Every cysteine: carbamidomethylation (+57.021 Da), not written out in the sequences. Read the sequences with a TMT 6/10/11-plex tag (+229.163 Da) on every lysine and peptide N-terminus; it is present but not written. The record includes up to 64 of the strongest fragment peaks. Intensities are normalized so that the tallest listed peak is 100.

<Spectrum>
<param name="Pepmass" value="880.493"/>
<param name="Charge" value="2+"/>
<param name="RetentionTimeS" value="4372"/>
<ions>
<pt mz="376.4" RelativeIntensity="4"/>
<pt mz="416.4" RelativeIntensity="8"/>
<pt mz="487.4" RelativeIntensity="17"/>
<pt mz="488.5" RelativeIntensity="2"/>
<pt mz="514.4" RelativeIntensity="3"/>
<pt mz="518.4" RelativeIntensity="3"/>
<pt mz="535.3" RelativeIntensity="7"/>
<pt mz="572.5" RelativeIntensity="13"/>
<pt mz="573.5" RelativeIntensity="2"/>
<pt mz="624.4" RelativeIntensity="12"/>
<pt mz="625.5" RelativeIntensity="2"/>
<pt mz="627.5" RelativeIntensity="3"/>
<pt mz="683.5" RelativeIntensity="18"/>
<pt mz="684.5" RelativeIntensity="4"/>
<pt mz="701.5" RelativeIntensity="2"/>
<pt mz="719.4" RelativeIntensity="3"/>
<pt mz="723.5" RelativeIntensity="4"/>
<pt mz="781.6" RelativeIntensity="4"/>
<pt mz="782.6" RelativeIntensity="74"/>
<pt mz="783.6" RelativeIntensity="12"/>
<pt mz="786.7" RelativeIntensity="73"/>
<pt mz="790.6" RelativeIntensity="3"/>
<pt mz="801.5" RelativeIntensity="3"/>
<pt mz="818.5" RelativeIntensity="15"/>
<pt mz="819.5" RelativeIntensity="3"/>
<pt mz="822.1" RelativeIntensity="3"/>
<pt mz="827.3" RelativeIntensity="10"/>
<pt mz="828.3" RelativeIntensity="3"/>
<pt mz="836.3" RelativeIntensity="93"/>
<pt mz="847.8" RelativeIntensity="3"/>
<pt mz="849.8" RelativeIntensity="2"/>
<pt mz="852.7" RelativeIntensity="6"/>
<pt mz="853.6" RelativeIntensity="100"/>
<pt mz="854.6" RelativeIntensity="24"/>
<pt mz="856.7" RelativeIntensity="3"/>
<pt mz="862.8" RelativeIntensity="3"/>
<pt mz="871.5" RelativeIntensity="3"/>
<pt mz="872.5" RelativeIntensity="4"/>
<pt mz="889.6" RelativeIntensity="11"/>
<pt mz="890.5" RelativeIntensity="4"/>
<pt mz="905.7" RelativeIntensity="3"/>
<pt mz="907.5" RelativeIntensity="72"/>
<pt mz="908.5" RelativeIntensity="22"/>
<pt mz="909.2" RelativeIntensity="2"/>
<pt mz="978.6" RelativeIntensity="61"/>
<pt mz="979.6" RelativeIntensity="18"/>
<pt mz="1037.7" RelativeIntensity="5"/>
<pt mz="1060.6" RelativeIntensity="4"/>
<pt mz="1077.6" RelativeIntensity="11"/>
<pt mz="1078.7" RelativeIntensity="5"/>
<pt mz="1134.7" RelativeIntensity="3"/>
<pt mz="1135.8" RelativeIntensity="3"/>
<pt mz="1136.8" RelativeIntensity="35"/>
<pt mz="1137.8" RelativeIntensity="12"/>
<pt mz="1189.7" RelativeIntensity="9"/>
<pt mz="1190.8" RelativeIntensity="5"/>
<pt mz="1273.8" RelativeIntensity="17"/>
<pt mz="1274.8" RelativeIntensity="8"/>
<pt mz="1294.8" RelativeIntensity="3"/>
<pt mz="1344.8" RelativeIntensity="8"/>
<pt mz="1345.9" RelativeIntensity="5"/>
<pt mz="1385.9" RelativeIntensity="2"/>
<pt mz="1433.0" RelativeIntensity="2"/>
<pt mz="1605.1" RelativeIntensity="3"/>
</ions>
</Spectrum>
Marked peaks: [(624.4, "y6"), (723.5, "y7"), (907.5, "y9"), (978.6, "y10"), (1077.6, "y11"), (1273.8, "y13"), (1344.8, "y14"), (416.4, "b2"), (487.4, "b3"), (683.5, "b5"), (782.6, "b6"), (853.6, "b7"), (1037.7, "b9"), (1136.8, "b10"), (1294.8, "b12"), (889.6, "y9-H2O"), (1060.6, "y11-NH3"), (488.5, "b3 iso1"), (625.5, "y6 iso1"), (684.5, "b5 iso1"), (783.6, "b6 iso1"), (854.6, "b7 iso1"), (908.5, "y9 iso1"), (979.6, "y10 iso1"), (1078.7, "y11 iso1"), (1137.8, "b10 iso1"), (1274.8, "y13 iso1"), (1345.9, "y14 iso1")]
Call: SVAPVVAPSVGTNYVA [confident, 99%]
Explained intensity: 65%
Observed mass: 1758.971 Da
Cleavage: one end was not made by the enzyme
Residues whose order the peaks leave open: S1-V2, P4-V5, P8-S9, G11-T12, N13-A16

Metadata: Biological source: Synechococcus elongatus PCC 7942 = FACHB-805. Recorded for this sample: strain: PCC 7942; time: dusk; extract: insoluble pellet fraction. Protein digestion was performed with trypsin. Fragment spectra were generated by CID and measured on Orbitrap Fusion Lumos. Low-resolution MS/MS; allow 0.5 m/z on fragment masses.